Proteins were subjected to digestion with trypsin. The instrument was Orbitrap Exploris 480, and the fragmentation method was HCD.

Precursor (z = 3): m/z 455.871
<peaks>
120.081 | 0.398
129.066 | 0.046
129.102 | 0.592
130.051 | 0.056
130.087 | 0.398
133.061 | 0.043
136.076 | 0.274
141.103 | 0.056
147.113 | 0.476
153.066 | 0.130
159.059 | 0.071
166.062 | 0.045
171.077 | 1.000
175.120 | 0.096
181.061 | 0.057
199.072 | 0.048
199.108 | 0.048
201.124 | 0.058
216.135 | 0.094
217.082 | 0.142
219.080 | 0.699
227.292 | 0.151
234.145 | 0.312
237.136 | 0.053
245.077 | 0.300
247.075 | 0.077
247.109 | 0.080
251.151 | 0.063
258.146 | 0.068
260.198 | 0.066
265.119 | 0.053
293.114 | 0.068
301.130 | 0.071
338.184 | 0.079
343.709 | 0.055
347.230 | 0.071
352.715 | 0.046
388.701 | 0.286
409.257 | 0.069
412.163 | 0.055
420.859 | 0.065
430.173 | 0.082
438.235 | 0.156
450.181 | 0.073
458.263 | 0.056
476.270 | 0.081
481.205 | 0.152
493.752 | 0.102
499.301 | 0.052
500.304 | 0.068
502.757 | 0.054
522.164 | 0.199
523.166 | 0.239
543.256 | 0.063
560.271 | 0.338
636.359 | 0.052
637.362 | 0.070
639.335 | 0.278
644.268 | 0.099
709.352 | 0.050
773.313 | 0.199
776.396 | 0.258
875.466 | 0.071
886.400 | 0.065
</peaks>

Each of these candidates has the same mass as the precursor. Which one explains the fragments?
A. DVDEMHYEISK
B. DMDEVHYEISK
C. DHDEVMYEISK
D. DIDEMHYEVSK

Option: B; peptide: DMDEVHYEISK.

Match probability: 0.99
Annotated peaks:
- y1-H2O, 129.102
- y1-NH3, 130.087
- Y immonium, 136.076
- y1, 147.113
- IS internal, 201.124
- y2-H2O, 216.135
- DE-CO internal, 217.082
- a2, 219.080
- y2, 234.145
- VH internal, 237.136
- DE internal, 245.077
- b2, 247.075
- YE-CO internal, 265.119
- YE internal, 293.114
- HY internal, 301.130
- y3, 347.230
- y6(2+), 388.701
- HYE-H2O internal, 412.163
- HYE internal, 430.173
- y7(2+), 438.235
- y4-H2O, 458.263
- y4, 476.270
- DEVH internal, 481.205
- y8-H2O(2+), 493.752
- y8(2+), 502.757
- HYEI internal, 543.256
- y9(2+), 560.271
- y5, 639.335
- y6, 776.396
- y7, 875.466